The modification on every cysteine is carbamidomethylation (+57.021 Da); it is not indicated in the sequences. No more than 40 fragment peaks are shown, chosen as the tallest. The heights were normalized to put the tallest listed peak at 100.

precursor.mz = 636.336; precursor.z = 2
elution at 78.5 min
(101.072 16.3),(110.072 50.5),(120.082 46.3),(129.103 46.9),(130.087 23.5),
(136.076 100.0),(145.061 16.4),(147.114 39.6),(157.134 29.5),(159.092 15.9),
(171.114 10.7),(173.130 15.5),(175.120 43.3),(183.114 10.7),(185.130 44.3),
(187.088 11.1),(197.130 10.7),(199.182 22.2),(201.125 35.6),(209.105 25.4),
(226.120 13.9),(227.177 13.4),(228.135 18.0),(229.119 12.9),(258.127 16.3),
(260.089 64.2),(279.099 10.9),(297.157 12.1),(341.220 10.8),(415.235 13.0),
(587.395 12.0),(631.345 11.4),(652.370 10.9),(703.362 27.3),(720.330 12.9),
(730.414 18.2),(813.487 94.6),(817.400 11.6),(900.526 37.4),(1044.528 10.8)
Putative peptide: QDAQVVLDLDR
Posterior probability: 90%
Other candidates: none found
Modifications: none
Formula: C53H90N16O20
Calculated monoisotopic mass: 1270.6517 Da
Matched intensity: 10%
Bonds covered: 4 of 10
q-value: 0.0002
Protein's organism: Candida albicans
Precursor neutral mass: 1270.657 Da
What each peak is: 175.12 is y1 +R; 631.35 is y5; 730.41 is y6 +V; 415.24 is y7++ +V; 101.07 is a1

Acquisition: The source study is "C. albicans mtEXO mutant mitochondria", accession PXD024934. The sample was prepared from Candida albicans. Sample conditions: material: isolated mitochondria; extract: FASP trypsin digest. The digestion used trypsin. Peptides were fragmented with HCD and the spectra were recorded on LTQ Orbitrap Elite.